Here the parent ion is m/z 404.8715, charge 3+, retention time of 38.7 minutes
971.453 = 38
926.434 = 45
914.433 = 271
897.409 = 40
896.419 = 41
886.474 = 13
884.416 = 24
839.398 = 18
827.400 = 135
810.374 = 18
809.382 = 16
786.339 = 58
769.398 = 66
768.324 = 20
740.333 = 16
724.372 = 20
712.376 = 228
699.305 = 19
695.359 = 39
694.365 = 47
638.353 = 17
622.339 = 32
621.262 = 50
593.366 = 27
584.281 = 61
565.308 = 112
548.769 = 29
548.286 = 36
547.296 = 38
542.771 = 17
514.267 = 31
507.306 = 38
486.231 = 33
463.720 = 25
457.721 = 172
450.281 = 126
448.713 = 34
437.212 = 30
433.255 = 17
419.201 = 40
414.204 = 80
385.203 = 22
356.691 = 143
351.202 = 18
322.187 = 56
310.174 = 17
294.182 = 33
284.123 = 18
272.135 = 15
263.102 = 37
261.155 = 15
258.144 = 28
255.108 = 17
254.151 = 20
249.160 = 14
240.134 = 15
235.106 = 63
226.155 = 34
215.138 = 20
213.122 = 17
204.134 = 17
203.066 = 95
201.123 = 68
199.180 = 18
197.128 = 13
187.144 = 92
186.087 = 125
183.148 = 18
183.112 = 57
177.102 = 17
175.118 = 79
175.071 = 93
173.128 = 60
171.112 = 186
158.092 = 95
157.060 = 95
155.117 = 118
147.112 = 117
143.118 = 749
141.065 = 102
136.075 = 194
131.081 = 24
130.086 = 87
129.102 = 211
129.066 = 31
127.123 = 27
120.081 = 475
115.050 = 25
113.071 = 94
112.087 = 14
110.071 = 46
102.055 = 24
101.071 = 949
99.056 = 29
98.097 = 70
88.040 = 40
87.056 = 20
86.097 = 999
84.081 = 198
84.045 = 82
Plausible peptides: {"(cam)-AGLSDFDRFK": "high"}
Mods: carbamidomethylation on the N-terminus | Formula: C54H81N15O17 | Monoisotopic mass: 1211.5935 Da | Precursor error: -0.7 ppm | Share of listed intensity explained: 75% | Bonds covered: 9 of 9 | Protein match: Large ribosomal subunit protein eL14 domain-containing protein (PTTT1_LOCUS45614, A0A8J9SEM6) | Position in protein: 104-113 | Taxon: Phaeodactylum tricornutum
Labelled peaks:
y_1: 147.112
y_2: 294.182
y_3: 450.281
y_4: 565.308
y_5: 712.376
y_5(2+): 356.691
y_6: 827.400
y_6(2+): 414.204
y_7: 914.433
y_7(2+): 457.721
y_8(2+): 514.267
y_9(2+): 542.771
b_1: 129.066
b_2: 186.087
y_1-18: 129.102
y_1-17: 130.086
y_3-17: 433.255
y_4-18: 547.296
y_4-17: 548.286
y_5-18: 694.365
y_6-17: 810.374
y_7-18: 896.419
y_7-17: 897.409
y_7-18(2+): 448.713
a_1: 101.071
a_2: 158.092
int GL-28: 143.118
int GL: 171.112
int LS-28: 173.128
int SD-28: 175.071
int LS-18: 183.112
int LS: 201.123
int SD: 203.066
int DF-28: 235.106
int GLS-18: 240.134
int GLS: 258.144
int DF: 263.102
int DR: 272.135
int FDR: 419.201
Imm-K-17: 84.081
Imm-L/I: 86.097
Imm-D: 88.040
Imm-R-17: 112.087
Imm-F: 120.081

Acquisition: The specimen is from Phaeodactylum tricornutum. Experimental condition: material: cells. Enzyme used for proteolysis: trypsin. The experiment used Q Exactive Plus as its mass spectrometer.